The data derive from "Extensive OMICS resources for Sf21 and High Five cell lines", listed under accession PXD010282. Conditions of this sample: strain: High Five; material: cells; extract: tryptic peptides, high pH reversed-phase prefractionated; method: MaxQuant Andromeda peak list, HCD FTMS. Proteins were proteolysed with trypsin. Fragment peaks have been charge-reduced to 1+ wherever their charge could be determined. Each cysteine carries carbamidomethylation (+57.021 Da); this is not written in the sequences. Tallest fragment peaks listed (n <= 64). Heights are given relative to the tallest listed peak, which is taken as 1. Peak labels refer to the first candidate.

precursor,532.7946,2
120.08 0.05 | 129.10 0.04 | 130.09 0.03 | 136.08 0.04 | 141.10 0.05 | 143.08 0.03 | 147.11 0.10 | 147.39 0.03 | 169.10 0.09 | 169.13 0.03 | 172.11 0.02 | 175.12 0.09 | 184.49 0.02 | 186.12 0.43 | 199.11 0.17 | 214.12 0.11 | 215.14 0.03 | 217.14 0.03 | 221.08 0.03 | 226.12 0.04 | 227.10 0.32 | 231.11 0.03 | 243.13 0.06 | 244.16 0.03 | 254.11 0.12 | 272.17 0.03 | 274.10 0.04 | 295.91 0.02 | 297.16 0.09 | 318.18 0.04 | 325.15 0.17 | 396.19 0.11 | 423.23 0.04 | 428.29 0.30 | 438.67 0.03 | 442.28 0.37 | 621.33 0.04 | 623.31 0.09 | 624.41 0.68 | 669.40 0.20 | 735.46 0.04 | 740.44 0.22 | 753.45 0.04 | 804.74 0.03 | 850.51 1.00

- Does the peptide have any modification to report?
  Yes, this peptide has cyclisation to pyroglutamate on the N-terminus.

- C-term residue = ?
  R = arginine.

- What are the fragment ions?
  y1 175.12
int AAA 214.12
a3 226.12
b3 254.11
a4 297.16
b4 325.15
b5 396.19
y4 442.28
b7 623.31
y6 669.40
y7 740.44

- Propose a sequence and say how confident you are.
  [-17.0265]-QAAAANIPAVR
Reliability: probable

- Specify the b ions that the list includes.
  b3, b4, b5 and b7.

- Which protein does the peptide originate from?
  Parafibromin (LOC113492611, A0A7E5VCE0, Trichoplusia ni), residues 77 to 87 (shared; other genes: 1).